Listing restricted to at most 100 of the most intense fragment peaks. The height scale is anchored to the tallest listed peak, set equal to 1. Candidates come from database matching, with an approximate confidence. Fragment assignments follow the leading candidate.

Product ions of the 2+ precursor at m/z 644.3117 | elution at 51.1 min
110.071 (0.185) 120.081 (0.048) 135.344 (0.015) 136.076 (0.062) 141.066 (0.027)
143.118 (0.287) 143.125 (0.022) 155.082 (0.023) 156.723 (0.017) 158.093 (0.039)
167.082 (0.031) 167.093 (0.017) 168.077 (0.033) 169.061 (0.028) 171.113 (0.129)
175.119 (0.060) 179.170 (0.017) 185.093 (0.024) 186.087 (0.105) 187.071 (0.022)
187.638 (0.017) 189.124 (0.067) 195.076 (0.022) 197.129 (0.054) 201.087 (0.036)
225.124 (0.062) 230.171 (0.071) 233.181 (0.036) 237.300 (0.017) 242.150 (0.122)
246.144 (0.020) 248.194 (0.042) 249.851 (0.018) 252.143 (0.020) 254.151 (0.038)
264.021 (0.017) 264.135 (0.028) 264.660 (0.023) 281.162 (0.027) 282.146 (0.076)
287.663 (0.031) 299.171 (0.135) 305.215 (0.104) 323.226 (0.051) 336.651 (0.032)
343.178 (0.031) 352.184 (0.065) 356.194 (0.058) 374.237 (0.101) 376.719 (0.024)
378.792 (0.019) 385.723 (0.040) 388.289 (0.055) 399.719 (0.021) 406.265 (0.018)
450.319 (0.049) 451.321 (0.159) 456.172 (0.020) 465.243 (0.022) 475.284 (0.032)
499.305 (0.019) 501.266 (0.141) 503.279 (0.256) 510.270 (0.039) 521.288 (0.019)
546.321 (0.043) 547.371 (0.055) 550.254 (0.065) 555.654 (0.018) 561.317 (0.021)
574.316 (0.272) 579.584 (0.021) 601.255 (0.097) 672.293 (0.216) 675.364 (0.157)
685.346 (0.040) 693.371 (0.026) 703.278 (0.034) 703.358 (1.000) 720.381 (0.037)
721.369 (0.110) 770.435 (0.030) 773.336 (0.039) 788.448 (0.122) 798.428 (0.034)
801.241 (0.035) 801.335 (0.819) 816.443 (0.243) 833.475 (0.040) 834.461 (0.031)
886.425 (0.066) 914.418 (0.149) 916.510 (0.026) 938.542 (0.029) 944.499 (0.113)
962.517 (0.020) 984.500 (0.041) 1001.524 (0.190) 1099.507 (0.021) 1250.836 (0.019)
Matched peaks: 703.358 is b4-H3PO4, 801.335 is b4, 574.316 is b3-H3PO4, 503.279 is b2-H3PO4, 816.443 is b5-H3PO4, 672.293 is b3, 1001.524 is b7-H3PO4, 914.418 is b5, 299.171 is internal LQG, 171.113 is y2-H2O, 242.150 is internal LQ, 944.499 is b6-H3PO4, 186.087 is internal QG, 305.215 is tag ion, 601.255 is b2, 189.124 is y2, 886.425 is a5, 356.194 is y4-H2O, 773.336 is a4, 158.093 is internal QG-CO, 201.087 is internal EA, 1099.507 is b7, 246.144 is y3
Sequences that fit:
  [+304.2071]-S[+79.9663]EAELQGLG, probability 99%
PTMs: a TMTpro tag on the N-terminus and phosphorylation on S1
Theoretical neutral mass: 1286.6080 Da
Mass error: +0.7 ppm
Source protein: SH2 domain-containing protein 5 (SH2D5, Q6ZV89)
Species: Homo sapiens
Neutral mass: 1286.609 Da
Residues the ladder does not order: S1-E2, L8-G9

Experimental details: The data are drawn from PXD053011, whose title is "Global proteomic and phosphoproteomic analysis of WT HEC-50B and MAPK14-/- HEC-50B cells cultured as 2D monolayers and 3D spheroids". organism=Homo sapiens. Sample details: strain: HEC-50B; material: cells; time: 12 days culture; extract: phosphopeptides (Fe-NTA enrichment); mixed conditions: wild type and MAPK14 knockout, 2D monolayer and 3D spheroid; fraction: 3. The protease used was trypsin. Spectra were acquired by HCD fragmentation; the instrument was Orbitrap Exploris 480.